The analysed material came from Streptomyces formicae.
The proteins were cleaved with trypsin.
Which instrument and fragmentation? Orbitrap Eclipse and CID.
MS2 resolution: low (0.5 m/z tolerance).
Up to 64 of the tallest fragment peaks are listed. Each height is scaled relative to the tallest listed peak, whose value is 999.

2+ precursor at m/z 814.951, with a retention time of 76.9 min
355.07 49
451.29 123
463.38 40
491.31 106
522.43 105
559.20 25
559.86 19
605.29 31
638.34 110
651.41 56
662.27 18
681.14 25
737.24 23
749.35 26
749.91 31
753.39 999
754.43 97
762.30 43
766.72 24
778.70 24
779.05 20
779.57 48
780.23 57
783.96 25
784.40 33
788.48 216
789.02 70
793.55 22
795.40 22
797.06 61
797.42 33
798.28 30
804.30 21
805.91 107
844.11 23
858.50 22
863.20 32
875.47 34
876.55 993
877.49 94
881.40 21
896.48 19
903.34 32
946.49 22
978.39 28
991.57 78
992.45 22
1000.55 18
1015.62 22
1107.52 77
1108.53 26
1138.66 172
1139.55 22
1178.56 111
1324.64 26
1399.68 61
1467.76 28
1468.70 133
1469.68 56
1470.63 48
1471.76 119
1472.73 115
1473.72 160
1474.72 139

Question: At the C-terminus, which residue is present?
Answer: K (lysine).

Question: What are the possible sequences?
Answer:
* [TMTpro]-WFDPQEAK[TMTpro], 99%

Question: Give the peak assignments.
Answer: 451.29 -> y1; 463.38 -> a1; 491.31 -> b1; 522.43 -> y2; 638.34 -> b2; 651.41 -> y3; 753.39 -> b3; 754.43 -> b3 13C; 779.57 -> y4; 805.91 -> p-H2O²⁺; 858.50 -> y5-H2O; 876.55 -> y5; 877.49 -> y5 13C; 978.39 -> b5; 991.57 -> y6; 992.45 -> y6 13C; 1107.52 -> b6; 1108.53 -> b6 13C; 1138.66 -> y7; 1139.55 -> y7 13C; 1178.56 -> b7